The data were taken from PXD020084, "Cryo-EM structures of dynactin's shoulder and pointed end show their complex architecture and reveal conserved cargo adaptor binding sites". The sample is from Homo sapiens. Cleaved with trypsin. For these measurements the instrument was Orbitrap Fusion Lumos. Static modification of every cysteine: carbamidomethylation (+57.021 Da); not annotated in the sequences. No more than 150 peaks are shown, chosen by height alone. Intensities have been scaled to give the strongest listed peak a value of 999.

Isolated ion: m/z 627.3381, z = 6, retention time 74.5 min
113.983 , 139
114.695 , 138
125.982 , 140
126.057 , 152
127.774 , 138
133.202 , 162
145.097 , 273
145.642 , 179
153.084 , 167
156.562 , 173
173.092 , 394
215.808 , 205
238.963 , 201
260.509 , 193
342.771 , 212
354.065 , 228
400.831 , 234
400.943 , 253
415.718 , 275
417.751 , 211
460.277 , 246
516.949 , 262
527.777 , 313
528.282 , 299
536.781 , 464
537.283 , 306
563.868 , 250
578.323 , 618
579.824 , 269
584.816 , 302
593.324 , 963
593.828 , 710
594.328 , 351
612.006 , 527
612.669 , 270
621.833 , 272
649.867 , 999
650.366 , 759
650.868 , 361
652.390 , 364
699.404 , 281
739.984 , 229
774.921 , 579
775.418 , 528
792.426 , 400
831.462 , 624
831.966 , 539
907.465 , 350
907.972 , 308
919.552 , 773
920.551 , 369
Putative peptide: ELPHLRNPDILVGENDLTALSYLHEPAVLHNLR (90%)
Chemical formula: C168H268N48O50; Calculated monoisotopic mass: 3757.9904 Da; Share of listed intensity explained: 70%; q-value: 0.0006; Protein match: Unconventional myosin-Va (MYO5A, Q9Y4I1); Species: Homo sapiens; Measured neutral mass: 3757.985 Da; Residues the ladder does not order: E1-D9, G13-E14, N15-L17, S21-E25, P26-V28, L29-R33
Marked peaks:
- internal-TA-CO, 145.097
- internal-TA, 173.092
- y8^2, 460.277
- y13^3, 516.949
- b9-H2O^2, 527.777
- b9-H2O^2 M+1, 528.282
- b9^2, 536.781
- b9^2 M+1, 537.283
- y15^3, 578.323
- b10-NH3^2, 584.816
- b10^2, 593.324
- b10^2 M+1, 593.828
- b10^2 M+2, 594.328
- y16^3, 612.006
- b11^2, 649.867
- b11^2 M+1, 650.366
- b11^2 M+2, 650.868
- y5, 652.390
- b12^2, 699.404
- y13^2, 774.921
- y13^2 M+1, 775.418
- b14^2, 792.426
- y14^2, 831.462
- y14^2 M+1, 831.966
- y8, 919.552
- y8 M+1, 920.551